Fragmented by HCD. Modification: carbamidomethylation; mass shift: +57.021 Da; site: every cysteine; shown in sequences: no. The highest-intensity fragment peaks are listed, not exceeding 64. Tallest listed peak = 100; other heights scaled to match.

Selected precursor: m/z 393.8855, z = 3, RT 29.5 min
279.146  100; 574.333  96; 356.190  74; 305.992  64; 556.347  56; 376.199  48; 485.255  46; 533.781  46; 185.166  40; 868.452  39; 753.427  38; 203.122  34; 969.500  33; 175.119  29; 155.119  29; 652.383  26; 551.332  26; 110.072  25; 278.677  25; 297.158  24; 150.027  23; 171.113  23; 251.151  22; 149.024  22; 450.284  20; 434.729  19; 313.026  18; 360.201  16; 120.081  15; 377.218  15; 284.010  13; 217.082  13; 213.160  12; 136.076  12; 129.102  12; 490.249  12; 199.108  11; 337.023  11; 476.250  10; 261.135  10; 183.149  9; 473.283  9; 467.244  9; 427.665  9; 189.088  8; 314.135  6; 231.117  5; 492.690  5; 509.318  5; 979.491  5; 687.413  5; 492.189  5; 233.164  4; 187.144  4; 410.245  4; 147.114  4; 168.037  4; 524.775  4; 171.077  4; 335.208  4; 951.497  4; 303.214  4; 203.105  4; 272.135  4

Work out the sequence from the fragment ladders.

The neutral mass is 1178.635 Da for the 3+ precursor at m/z 393.8855.

y ladder from the C-terminus, baseline water + proton = 19.018:
y1 175.119: +156.101 = R
y2 303.214: +128.095 = K
y3 450.284: +147.070 = F
y4 551.332: +101.048 = T
y5 652.383: +101.051 = T
y6 753.427: +101.044 = T
y7 868.452: +115.025 = D
y8 969.500: +101.048 = T
Step from the last y ion to MH+: 210.14 = a mass that would fit L/I + P

Putting the steps together: [210.14]TDTTTFKR. This is not a full sequence.

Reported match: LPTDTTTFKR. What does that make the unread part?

Gap 210.14 -> LP (210.137)
Total: 1178.630 Da calculated, 1178.635 Da from the precursor.

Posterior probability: 99%
Peak labels: 120.081 = imm(F); 175.119 = y1; 183.149 = a2; 303.214 = y2; 314.135 = internal PTD; 356.190 = y9^3+; 377.218 = y6^2+; 434.729 = y7^2+; 450.284 = y3; 476.250 = y8-18^2+; 485.255 = y8^2+; 524.775 = y9-18^2+; 533.781 = y9^2+; 551.332 = y4; 652.383 = y5; 753.427 = y6; 868.452 = y7; 951.497 = y8-18; 969.500 = y8